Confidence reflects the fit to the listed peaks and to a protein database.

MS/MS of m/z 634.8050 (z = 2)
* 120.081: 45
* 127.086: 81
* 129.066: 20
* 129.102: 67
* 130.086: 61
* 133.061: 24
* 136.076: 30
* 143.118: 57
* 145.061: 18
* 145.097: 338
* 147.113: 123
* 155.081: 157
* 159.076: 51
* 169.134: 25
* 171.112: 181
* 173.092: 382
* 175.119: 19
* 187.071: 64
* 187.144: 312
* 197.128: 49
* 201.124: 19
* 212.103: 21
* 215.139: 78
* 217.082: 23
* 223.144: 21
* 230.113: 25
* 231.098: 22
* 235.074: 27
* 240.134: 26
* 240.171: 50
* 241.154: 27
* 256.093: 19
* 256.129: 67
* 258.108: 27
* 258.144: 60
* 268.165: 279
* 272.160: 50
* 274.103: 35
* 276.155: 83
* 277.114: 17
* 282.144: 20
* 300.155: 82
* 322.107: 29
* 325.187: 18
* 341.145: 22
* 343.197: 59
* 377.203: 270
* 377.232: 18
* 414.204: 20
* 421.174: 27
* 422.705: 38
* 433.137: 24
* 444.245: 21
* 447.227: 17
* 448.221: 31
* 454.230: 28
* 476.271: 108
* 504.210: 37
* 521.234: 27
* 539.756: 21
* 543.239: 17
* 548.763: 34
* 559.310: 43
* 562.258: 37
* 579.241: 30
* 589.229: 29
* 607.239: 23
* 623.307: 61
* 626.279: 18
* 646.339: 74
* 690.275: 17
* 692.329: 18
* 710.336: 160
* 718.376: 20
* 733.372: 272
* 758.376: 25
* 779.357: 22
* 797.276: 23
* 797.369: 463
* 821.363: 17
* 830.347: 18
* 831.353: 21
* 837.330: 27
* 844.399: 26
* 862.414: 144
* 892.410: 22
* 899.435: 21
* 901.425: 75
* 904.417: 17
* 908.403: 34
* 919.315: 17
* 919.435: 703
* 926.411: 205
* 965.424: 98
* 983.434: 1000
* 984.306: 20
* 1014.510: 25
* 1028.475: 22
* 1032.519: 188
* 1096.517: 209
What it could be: {"ATLGESSM[Oxidation]VTEK": "very strong, 99%"}
PTMs: oxidation on M8
Mass error: -0.9 ppm
Bonds covered: 10 of 11
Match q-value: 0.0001
Precursor neutral mass: 1267.595 Da
Identified fragments: y_1-H2O+ at 129.102; y_1-NH3+ at 130.086; int LG-CO at 143.118; a_2+ at 145.097; y_1+ at 147.113; b_2-H2O+ at 155.081; int GE-CO at 159.076; int LG at 171.112; b_2+ at 173.092; int GE at 187.071; int TL-CO at 187.144; int TL-H2O at 197.128; int VT at 201.124; int TL at 215.139; int ES at 217.082; int TE at 231.098; int SM[Oxidation] at 235.074; int GES-H2O at 256.093; y_2-H2O+ at 258.144; b_3-H2O+ at 268.165; int TLG at 272.160; int GES at 274.103; y_2+ at 276.155; int LGE-H2O at 282.144; int LGE at 300.155; int SSM[Oxidation] at 322.107; b_4-H2O+ at 325.187; b_4+ at 343.197; y_3+ at 377.203; int SSM[Oxidation]V at 421.174; b_5-H2O+ at 454.230; y_4+ at 476.271; y_10-H2O++ at 539.756; y_10++ at 548.763; y_5-CH4SO+ at 559.310; y_5+ at 623.307; y_6-CH4SO+ at 646.339; y_6-H2O+ at 692.329; y_6+ at 710.336; y_7-CH4SO+ at 733.372; y_7-H2O+ at 779.357; y_7+ at 797.369; y_8-CH4SO+ at 862.414; b_9+ at 892.410; y_8-H2O+ at 908.403; y_9-CH4SO+ at 919.435; y_8+ at 926.411; y_9-H2O+ at 965.424; y_9+ at 983.434; y_10-CH4SO+ at 1032.519; y_10+ at 1096.517

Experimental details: The analysed material came from Marchantia polymorpha. Peptides were generated by digestion with trypsin. Fragmentation was carried out by HCD, with Orbitrap Exploris 480 as the instrument.